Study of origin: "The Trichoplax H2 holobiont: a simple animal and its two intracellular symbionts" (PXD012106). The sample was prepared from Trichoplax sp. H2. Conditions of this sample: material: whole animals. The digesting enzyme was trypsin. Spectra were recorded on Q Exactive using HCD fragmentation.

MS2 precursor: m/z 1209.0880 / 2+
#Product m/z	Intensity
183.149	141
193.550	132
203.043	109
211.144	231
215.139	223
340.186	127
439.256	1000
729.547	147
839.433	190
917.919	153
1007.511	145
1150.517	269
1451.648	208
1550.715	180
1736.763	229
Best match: EIPLLDWVDSVSGDKNTITDAE
Posterior probability: 0.60
Next best: nothing close
Peak labels: [(1150.52, "y11"), (1451.65, "y14 +DSV"), (1550.72, "y15 +V"), (340.19, "b3 +EIP"), (917.92, "y17-NH3^2+"), (215.14, "a2"), (439.26, "internal PLLD")]